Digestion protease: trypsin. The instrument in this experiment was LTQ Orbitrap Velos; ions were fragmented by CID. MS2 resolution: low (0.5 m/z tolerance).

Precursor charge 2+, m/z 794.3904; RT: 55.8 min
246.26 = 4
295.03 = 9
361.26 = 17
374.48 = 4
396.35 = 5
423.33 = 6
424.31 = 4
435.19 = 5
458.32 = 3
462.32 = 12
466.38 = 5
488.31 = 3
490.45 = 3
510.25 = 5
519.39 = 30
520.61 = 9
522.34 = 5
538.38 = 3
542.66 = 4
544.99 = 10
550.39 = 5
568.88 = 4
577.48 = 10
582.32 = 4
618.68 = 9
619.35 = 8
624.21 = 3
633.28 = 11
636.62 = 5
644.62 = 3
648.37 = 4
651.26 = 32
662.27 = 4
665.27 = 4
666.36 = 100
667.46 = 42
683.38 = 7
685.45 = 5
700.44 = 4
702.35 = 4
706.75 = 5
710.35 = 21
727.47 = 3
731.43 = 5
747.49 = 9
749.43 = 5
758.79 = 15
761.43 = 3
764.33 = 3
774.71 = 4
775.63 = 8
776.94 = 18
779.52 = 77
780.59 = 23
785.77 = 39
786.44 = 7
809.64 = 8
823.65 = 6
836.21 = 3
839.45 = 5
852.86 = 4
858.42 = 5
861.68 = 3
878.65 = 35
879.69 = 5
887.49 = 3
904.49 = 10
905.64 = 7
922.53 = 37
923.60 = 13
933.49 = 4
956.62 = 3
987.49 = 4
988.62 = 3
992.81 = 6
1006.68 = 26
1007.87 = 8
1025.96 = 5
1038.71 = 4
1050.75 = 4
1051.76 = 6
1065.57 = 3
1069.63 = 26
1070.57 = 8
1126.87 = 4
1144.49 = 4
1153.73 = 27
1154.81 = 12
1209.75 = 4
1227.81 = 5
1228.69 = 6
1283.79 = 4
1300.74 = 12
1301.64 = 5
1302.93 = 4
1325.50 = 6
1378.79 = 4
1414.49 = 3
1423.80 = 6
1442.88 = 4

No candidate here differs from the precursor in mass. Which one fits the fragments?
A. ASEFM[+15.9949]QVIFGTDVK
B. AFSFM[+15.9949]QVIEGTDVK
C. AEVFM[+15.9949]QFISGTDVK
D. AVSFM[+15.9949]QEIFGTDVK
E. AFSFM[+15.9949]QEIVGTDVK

Choice A (ASEFM[+15.9949]QVIFGTDVK).

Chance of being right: 99%
Peak annotations:
246.26,y2
361.26,y3
435.19,b4
462.32,y4
519.39,y5
577.48,y10++
582.32,b5
651.26,y11++
666.36,y6
667.46,y6 13C
710.35,b6
761.43,y7-H2O
779.52,y7
780.59,y7 13C
785.77,precursor-H2O++
878.65,y8
879.69,y8 13C
904.49,b8-H2O
922.53,b8
923.60,b8 13C
1006.68,y9
1007.87,y9 13C
1069.63,b9
1070.57,b9 13C
1153.73,y10
1154.81,y10 13C
1283.79,y11-NH3
1300.74,y11
1301.64,y11 13C
1423.80,b13-H2O